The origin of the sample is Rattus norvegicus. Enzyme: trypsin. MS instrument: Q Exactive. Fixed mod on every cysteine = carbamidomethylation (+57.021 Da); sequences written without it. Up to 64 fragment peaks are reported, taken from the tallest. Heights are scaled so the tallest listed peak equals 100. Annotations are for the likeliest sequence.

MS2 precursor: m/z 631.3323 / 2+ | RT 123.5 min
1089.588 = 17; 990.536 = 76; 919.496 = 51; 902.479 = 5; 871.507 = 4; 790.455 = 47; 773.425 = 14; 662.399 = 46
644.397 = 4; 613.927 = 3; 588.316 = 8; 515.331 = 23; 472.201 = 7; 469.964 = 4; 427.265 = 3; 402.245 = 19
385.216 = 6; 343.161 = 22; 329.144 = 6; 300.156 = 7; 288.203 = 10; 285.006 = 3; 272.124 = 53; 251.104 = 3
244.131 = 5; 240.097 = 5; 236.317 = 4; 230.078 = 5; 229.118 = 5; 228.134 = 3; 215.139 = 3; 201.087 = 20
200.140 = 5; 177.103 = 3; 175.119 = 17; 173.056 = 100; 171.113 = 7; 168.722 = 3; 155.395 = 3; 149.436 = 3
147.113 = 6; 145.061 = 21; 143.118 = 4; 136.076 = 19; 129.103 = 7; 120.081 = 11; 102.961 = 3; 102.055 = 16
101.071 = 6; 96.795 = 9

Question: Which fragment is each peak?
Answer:
y1	175.119
y2	288.203
y3	402.245
y4	515.331
y5	662.399
y6	790.455
y7	919.496
y8	990.536
b1	173.056
b2	272.124
b3	343.161
b4	472.201
y3-NH3	385.216
y6-NH3	773.425
y7-NH3	902.479
a1	145.061
a2	244.131
int. VA-CO	143.118
int. VA	171.113
int. LN-CO	200.140
int. AE	201.087
int. LN	228.134
int. VAE	300.156
int. AEQ	329.144
immonium Q	101.071
immonium E	102.055
immonium F	120.081

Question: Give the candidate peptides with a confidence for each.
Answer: (carb)-EVAEQFLNIR
ID confidence: 0.90

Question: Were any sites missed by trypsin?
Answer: None present.